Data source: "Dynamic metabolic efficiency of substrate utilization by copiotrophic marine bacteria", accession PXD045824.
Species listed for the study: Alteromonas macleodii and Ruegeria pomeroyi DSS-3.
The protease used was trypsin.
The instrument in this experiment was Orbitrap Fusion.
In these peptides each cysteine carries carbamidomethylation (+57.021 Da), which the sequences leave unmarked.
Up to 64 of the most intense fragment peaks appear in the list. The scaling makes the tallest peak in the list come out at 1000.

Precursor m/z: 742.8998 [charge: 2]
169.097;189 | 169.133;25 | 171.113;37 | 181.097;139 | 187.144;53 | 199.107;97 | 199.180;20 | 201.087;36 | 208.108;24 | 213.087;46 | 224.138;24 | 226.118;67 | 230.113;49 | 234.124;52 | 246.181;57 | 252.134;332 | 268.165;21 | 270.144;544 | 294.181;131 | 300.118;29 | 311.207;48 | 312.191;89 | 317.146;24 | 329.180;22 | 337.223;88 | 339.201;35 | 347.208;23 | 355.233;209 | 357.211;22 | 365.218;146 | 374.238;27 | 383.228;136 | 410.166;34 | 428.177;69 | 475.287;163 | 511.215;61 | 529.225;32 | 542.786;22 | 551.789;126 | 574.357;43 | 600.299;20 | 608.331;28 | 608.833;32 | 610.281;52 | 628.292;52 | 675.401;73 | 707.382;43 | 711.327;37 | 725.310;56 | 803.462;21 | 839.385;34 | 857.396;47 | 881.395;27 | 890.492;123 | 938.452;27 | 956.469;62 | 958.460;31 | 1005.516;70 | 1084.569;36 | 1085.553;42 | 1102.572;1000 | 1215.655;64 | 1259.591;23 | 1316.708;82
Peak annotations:
246.181 → y2 +VK
374.238 → y3 +Q
475.287 → y4 +T
574.357 → y5 +V
675.401 → y6 +T
803.462 → y7 +Q
890.492 → y8 +S
1005.516 → y9 +D
1102.572 → y10 +P
551.789 → y10++
1215.655 → y11 +L
608.331 → y11++
1316.708 → y12 +T
707.382 → y13++ +P
169.097 → b2 +AP
270.144 → b3 +T
383.228 → b4 +L
357.211 → y3-NH3
1084.569 → y10-H2O
1085.553 → y10-NH3
542.786 → y10-H2O++
252.134 → b3-H2O
365.218 → b4-H2O
355.233 → a4
171.113 → int PT-CO
181.097 → int PT-H2O
199.107 → int PT
213.087 → int PD
230.113 → int QT
294.181 → int PTL-H2O
300.118 → int PDS
312.191 → int PTL
317.146 → int SQT
329.180 → int QTV
428.177 → int PDSQ
529.225 → int PDSQT
628.292 → int PDSQTV
608.833 → y11++ isotope
Sequences that fit:
1) APTLPDSQTVTQVK (99%)
PTMs: none; Calculated mass: 1483.7882 Da; Error: -2.1 ppm; Share of listed intensity explained: 81%; Protein: ferredoxin--NADP(+) reductase (SPO2637, Q5LQ59); Position in protein: 15-28; Species: Ruegeria pomeroyi; Neutral mass: 1483.785 Da